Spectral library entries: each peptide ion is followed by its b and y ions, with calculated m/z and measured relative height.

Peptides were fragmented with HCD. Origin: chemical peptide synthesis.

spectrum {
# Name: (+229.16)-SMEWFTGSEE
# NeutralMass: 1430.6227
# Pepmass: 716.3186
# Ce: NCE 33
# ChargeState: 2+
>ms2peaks
[148.0604,160] [y1]
[277.1030,110] [y2]
[317.2022,60] [b1]
[364.1351,70] [y3]
[448.2427,120] [b2]
[522.2042,90] [y5]
[577.2853,699] [b3]
[763.3646,999] [b4]
[910.4330,769] [b5]
[1011.4807,240] [b6]
[1068.5022,210] [b7]
[1155.5342,140] [b8]
}

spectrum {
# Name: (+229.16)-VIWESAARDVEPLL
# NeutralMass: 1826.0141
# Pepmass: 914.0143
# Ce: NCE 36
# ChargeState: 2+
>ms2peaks
[245.1860,100] [y2]
[329.2386,999] [b1]
[342.2387,240] [y3]
[442.3227,519] [b2]
[571.8296,50] [b8²⁺]
[628.4020,190] [b3]
[629.3431,430] [b9²⁺]
[678.8773,130] [b10²⁺]
[743.3986,729] [b11²⁺]
[757.4446,250] [b4]
[791.9250,190] [b12²⁺]
[841.4778,70] [y7]
[844.4766,140] [b5]
[848.4670,210] [b13²⁺]
[912.5149,60] [y8]
[915.5137,80] [b6]
[983.5520,60] [y9]
[986.5508,80] [b7]
[1070.5841,240] [y10]
[1199.6266,170] [y11]
[1385.7059,380] [y12]
[1485.7899,70] [b11]
[1498.7900,300] [y13]
}

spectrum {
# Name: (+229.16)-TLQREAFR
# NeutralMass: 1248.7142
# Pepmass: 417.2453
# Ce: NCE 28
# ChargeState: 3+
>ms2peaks
[175.1190,999] [y1]
[322.1874,170] [y2]
[331.2179,420] [b1]
[339.6877,50] [y5²⁺]
[364.7345,200] [b4²⁺]
[393.2245,430] [y3]
[403.7170,50] [y6²⁺]
[429.2558,210] [b5²⁺]
[444.3019,500] [b2]
[460.2591,130] [y7²⁺]
[464.7743,330] [b6²⁺]
[522.2671,420] [y4]
[538.3085,320] [b7²⁺]
[572.3605,170] [b3]
[928.5413,10] [b6]
}

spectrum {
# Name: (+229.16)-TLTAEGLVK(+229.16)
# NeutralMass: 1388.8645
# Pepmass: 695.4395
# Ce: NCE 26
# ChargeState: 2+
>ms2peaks
[331.2179,569] [b1]
[376.2757,999] [y1]
[444.3019,579] [b2]
[475.3441,440] [y2]
[545.3496,480] [b3]
[588.4282,140] [y3]
[616.3867,380] [b4]
[645.4497,819] [y4]
[745.4293,689] [b5]
[774.4922,470] [y5]
[802.4508,260] [b6]
[845.5294,519] [y6]
[915.5349,539] [b7]
[946.5771,659] [y7]
[1014.6033,609] [b8]
[1059.6611,519] [y8]
}

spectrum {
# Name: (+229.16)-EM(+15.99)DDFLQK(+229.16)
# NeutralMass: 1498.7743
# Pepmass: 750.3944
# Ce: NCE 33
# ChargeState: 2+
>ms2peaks
[359.2128,649] [b1]
[376.2757,979] [y1]
[504.3343,599] [y2]
[617.4184,330] [y3]
[621.2751,260] [b3]
[736.3021,290] [b4]
[764.4868,999] [y4]
[879.5137,659] [y5]
[883.3705,80] [b5]
[994.5406,190] [y6]
[996.4546,90] [b6]
[1124.5132,50] [b7]
}